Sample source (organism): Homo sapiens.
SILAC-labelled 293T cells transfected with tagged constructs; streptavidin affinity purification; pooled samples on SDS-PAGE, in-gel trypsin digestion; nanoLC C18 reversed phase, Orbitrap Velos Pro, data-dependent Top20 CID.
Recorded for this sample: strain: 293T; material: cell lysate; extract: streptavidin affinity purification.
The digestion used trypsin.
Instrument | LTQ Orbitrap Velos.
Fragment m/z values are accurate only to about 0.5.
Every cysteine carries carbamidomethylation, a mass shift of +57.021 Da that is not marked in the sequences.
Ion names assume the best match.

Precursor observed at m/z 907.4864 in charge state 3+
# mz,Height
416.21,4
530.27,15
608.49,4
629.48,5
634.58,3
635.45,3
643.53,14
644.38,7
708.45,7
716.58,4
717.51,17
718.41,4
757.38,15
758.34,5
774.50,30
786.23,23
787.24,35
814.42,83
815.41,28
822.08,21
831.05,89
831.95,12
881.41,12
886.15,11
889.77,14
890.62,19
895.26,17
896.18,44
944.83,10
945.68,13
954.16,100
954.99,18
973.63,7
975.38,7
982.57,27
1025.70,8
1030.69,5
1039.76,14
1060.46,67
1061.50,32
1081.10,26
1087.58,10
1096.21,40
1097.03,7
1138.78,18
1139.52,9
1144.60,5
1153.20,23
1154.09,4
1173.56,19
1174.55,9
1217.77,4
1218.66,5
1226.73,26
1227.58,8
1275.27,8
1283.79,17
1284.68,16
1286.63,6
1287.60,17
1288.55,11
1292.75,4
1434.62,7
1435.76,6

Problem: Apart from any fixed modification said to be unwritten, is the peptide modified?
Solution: Yes, specifically a heavy SILAC label on K1, a heavy SILAC label on K3 and a heavy SILAC label on K24.

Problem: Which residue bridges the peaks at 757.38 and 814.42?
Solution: The separation is 57.04, consistent with glycine (G) at residue mass 57.02.

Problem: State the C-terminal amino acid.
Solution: Lysine, symbol K.

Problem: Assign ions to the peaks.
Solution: y3 416.21 | y4 530.27 | y6 757.38 | y7 814.42 | y9 1060.46 | y10 1173.56 | y11 1287.60 | y12 1434.62 | y23++ 1292.75 | b5 629.48 | b7 787.24 | b11++ 608.49 | b12 1286.63 | b13++ 717.51 | b14++ 774.50 | b15++ 831.05 | b17++ 954.16 | b18++ 982.57 | b19++ 1039.76 | b20++ 1096.21 | b21++ 1153.20 | b22++ 1226.73 | b13-H2O++ 708.45 | b15-H2O++ 822.08 | b18-H2O++ 973.63 | b23++ or y23-H2O++ 1283.79 | y6 isotope 758.34 | y7 isotope 815.41 | y9 isotope 1061.50 | y10 isotope 1174.55 | y11 isotope 1288.55 | y12 isotope 1435.76

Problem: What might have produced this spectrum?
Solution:
1) K[Label:13C(6)15N(2)]QK[Label:13C(6)15N(2)]VEGTEPTTAFNLFVGNLNFNK[Label:13C(6)15N(2)] (99%)